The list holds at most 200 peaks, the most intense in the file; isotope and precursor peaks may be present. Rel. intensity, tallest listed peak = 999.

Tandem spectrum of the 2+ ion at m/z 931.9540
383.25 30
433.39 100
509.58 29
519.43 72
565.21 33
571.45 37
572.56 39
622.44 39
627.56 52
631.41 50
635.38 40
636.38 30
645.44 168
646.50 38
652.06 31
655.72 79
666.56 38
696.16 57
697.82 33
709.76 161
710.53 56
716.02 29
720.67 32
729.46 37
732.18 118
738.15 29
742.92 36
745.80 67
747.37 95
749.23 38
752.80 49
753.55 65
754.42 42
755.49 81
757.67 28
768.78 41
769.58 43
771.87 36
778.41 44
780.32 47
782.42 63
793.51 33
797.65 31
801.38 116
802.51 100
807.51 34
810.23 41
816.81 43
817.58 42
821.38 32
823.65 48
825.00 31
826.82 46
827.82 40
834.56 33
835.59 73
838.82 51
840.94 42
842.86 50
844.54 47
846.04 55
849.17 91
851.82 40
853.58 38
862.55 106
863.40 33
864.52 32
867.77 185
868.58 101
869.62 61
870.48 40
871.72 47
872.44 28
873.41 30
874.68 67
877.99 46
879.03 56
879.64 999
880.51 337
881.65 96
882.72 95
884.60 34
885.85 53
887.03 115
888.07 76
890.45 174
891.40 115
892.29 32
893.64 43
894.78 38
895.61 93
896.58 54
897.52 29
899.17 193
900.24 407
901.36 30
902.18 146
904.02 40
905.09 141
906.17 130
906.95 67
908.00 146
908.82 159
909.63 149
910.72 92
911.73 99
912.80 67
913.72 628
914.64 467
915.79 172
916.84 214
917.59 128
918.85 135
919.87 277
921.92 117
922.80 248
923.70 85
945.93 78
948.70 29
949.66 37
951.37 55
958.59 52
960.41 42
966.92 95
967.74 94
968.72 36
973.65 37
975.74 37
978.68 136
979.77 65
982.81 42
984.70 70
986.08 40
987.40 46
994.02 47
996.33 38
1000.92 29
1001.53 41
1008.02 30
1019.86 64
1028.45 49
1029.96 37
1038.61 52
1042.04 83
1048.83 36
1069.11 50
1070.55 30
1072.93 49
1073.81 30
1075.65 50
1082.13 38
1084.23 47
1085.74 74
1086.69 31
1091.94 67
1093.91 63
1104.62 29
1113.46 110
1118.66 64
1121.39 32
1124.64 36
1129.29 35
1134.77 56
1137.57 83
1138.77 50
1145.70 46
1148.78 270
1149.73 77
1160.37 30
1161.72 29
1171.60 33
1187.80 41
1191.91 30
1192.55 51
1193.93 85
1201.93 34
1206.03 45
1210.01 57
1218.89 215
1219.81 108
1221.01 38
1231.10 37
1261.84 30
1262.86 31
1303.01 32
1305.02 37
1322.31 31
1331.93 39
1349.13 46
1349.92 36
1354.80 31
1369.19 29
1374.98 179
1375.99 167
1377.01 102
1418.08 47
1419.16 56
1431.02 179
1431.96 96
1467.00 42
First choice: VGEDNSIGLVPHPDGSNR
Certainty: almost certain
Modifications: none; Monoisotopic mass: 1861.8919 Da; Error: +0.9 ppm; Share of listed intensity explained: 20%; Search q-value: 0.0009; Neutral mass: 1861.893 Da; Stretches of unproven order: V1-D4, N5-S6, G8-L9, P11-H12, P13-D14, G15-R18
Matched peaks: 433.39 y4; 645.44 y6; 646.50 y6 M+1; 732.18 y14(2+); 755.49 b8-NH3; 862.55 y8-NH3; 863.40 y8-NH3 M+1; 879.64 y8; 880.51 y8 M+1; 978.68 y9; 979.77 y9 M+1; 984.70 b10; 1148.78 y11; 1149.73 y11 M+1; 1218.89 b12; 1219.81 b12 M+1; 1261.84 y12; 1431.02 b14; 1431.96 b14 M+1

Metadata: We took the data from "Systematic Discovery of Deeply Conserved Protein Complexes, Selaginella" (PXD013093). The sample was obtained from Selaginella moellendorffii. The sample: run type: fraction series; material: green tissue; extract: native protein extract, size exclusion chromatography; fraction: SEC fraction 23. The protein sample was treated with trypsin for digestion. Acquisition instrument: Orbitrap Fusion Lumos. Low-resolution MS/MS; allow 0.5 m/z on fragment masses.